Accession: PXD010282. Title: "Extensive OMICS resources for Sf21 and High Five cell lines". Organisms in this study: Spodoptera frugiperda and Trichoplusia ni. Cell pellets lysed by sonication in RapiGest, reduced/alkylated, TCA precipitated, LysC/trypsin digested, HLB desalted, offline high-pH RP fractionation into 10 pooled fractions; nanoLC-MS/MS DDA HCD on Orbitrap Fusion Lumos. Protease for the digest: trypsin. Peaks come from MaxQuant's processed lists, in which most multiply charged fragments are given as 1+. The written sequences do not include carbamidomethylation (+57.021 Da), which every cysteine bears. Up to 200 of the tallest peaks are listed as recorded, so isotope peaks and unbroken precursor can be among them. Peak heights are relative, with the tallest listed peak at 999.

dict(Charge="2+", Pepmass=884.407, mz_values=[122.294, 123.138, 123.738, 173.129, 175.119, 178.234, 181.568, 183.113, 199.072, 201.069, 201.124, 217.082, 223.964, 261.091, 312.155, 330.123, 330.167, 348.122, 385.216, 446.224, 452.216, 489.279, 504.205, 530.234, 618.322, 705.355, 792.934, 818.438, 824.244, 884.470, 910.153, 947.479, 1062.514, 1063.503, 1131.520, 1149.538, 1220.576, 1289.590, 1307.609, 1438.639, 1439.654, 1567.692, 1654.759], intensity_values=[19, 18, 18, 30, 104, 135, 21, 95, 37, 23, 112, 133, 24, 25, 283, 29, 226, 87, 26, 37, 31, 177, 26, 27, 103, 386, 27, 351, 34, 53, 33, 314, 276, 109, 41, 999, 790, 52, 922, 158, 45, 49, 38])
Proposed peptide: LSEMSASDELSESQVR
Match confidence: 99%
PTMs: none; Chemical formula: C70H118N20O31S; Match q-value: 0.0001; Residues the ladder does not order: L1-S2, S13-V15
Peaks accounted for: 1149.538 = y10+ | 1307.609 = y12+ | 1220.576 = y11+ | 705.355 = y6+ | 818.438 = y7+ | 947.479 = y8+ | 312.155 = b3-H2O+ | 1062.514 = y9+ | 330.167 = b3+ | 489.279 = y4+ | 1438.639 = y13+ | 217.082 = int. SE | 201.124 = b2+ | 175.119 = y1+ | 618.322 = y5+ | 183.113 = b2-H2O+ | 348.122 = int. SEM | 1289.590 = y12-H2O+ | 1567.692 = y14+ | 1439.654 = y13+ isotope | 1131.520 = y10-H2O+ | 199.072 = int. SE-H2O | 173.129 = a2+ | 530.234 = b5-H2O+ | 385.216 = y3-NH3+ | 261.091 = int. EM